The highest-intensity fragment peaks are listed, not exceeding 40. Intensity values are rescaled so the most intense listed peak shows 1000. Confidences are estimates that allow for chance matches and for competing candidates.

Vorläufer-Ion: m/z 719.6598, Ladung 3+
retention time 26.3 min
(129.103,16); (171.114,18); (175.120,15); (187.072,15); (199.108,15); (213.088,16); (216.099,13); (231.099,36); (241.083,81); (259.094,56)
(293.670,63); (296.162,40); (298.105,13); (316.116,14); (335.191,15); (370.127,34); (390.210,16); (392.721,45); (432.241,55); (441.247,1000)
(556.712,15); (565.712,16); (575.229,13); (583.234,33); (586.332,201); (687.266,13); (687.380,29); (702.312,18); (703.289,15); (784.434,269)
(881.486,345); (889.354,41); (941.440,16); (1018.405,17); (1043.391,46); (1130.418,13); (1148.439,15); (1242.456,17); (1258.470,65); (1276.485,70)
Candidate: EEEGEDKEDSQPPTPVSQR (0.90)
Mods: none; Precursor mass error: +3.3 ppm; Bond coverage: 7 of 18; From protein: Zinc finger protein ubi-d4 (DPF2, Q92785); Organism: Homo sapiens; Residues whose order the peaks leave open: E3-Q11, P15-V16, S17-Q18
Explained peaks: int(PT-CO) = 171.114 | y1 = 175.120 | int(EG) = 187.072 | int(PT) = 199.108 | int(SQ) = 216.099 | a2 = 231.099 | b2-H2O = 241.083 | b2 = 259.094 | y5++ = 293.670 | int(PPT) = 296.162 | int(EEG-H2O) = 298.105 | int(EEG) = 316.116 | y6-H2O++ = 335.191 | b3-H2O = 370.127 | y3 = 390.210 | y7++ = 392.721 | y8-H2O++ = 432.241 | y8++ = 441.247 | b10-H2O++ = 565.712 | y5 = 586.332 | b12++ = 687.266 | y6 = 687.380 | y7 = 784.434 | y8 = 881.486 | b9-H2O = 1043.391 | b10-H2O = 1130.418 | b11-H2O = 1258.470 | b11 = 1276.485

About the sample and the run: Sample origin: Homo sapiens. Dissociation method: HCD.